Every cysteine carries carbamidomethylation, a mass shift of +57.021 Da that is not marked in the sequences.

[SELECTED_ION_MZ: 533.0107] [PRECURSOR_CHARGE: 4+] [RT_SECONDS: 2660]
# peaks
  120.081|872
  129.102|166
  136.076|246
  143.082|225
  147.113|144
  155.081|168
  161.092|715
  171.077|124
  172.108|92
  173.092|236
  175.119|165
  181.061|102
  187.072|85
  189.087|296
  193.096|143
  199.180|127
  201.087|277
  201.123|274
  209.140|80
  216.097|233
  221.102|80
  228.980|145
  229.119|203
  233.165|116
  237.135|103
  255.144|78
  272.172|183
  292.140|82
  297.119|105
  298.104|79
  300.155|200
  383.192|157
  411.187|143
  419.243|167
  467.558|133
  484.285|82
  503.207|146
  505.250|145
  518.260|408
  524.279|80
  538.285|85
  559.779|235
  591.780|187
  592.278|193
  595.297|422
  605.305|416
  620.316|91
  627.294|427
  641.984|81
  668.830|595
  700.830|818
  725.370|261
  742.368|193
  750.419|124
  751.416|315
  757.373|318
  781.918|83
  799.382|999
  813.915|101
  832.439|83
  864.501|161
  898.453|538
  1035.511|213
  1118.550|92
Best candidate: TSQADLLFAM(+15.99)HVGHGEFPR [99%]
Mass error: -1.1 ppm; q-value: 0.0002
Matched peaks:
120.081,imm(F)
161.092,a2+
171.077,b2-H2O+
175.119,y1+
187.072,internal-AD
189.087,b2+
201.123,internal-DL-CO
209.140,internal-HV-CO
216.097,internal-SQ
229.119,internal-DL
237.135,internal-HV
255.144,y2-NH3+
272.172,y2+
300.155,y8+++
419.243,y3+
467.558,y12+++
503.207,b5+
505.250,y13+++
518.260,y9++
559.779,y10-CH4SO++
591.780,y10++
592.278,y10++ isotope
595.297,y11-CH4SO++
605.305,y5+
627.294,y11++
668.830,y12-CH4SO++
700.830,y12++
725.370,y13-CH4SO++
742.368,y6+
757.373,y13++
781.918,y14-CH4SO++
799.382,y7+
813.915,y14++
898.453,y8+
1035.511,y9+
1118.550,y10-CH4SO+

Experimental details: Recorded for this sample: organism: Metallosphaera javensis and Candidatus Micrarchaeota ARM-1; material: whole cells; treatment: co-culture with symbiont ARM-1. Proteolytic enzyme: trypsin. Spectra were recorded on Orbitrap Exploris 480 using HCD fragmentation.